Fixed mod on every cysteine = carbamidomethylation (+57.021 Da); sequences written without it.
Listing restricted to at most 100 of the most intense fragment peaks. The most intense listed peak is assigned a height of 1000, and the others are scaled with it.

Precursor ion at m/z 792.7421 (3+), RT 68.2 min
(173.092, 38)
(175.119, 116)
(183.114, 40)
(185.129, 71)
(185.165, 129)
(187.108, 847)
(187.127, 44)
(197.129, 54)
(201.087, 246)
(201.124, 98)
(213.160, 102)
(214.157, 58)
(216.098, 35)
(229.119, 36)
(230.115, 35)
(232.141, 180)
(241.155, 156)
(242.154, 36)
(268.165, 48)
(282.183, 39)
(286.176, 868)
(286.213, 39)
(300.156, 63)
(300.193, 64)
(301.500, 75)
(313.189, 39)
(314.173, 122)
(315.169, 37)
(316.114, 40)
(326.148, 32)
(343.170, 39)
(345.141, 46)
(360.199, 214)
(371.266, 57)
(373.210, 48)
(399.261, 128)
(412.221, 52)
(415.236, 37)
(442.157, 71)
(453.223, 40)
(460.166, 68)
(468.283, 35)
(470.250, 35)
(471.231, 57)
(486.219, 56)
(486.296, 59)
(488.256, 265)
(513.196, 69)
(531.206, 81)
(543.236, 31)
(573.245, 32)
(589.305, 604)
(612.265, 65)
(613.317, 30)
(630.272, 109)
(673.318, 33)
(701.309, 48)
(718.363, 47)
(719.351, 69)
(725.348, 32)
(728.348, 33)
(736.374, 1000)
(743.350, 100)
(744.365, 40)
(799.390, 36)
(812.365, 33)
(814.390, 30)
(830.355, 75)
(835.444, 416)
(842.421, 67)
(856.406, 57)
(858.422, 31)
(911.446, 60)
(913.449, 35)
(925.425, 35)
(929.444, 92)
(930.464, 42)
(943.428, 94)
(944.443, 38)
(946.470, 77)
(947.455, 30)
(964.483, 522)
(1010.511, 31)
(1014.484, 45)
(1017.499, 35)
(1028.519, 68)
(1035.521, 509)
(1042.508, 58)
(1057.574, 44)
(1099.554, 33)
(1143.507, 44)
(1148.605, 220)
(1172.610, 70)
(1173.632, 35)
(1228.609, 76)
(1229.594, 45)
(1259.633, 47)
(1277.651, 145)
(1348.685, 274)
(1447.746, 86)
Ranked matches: no reliable match
Observed mass: 2375.204 Da

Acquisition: Species of origin: Streptomyces peucetius subsp. caesius. The protease used was trypsin. How were the spectra acquired? On Q Exactive HF, using HCD.